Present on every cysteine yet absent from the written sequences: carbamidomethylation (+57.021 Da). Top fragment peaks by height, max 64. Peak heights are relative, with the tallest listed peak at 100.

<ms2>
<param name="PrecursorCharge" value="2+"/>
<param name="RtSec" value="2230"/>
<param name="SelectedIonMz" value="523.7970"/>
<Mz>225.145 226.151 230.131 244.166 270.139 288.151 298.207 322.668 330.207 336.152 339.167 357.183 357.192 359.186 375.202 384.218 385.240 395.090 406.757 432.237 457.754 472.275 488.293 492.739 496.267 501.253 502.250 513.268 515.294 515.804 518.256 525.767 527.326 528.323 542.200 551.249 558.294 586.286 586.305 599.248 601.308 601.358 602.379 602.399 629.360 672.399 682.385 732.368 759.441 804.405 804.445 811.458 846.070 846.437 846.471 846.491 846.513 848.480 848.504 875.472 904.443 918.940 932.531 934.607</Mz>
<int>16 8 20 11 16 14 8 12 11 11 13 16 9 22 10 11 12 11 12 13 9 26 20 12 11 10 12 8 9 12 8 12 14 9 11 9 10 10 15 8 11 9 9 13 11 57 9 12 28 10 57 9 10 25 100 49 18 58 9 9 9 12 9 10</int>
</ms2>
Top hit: SLSSALLMPK
Certainty: secure
Not ruled out: none in contention
Modified residues: none
Theoretical neutral mass: 1045.5842 Da
Mass error: -4.5 ppm
Intensity explained: 27%
Cleavages seen: 5 of 9
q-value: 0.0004
Source protein: Pole-organizing protein popZ (popZ, A0A0H3C7Y4)
Position in protein: 122-131
Species: Caulobacter vibrioides
Observed mass: 1045.579 Da
Residues the ladder does not order: S1-L2, S4-L6, P9-K10
Matched peaks: 244.166 is y2, 288.151 is b3, 357.183 is b4-18, 357.192 is y3-18, 375.202 is y3, 385.240 is SALL internal, 488.293 is y4, 515.294 is precursor-17^2+, 672.399 is b7, 759.441 is y7, 846.471 is y8

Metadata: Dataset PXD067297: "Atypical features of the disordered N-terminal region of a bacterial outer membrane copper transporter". This sample is of Caulobacter vibrioides NA1000 origin. Sample details: strain: NA1000; medium: PYE. Proteolysis: trypsin. Acquisition instrument: timsTOF Pro.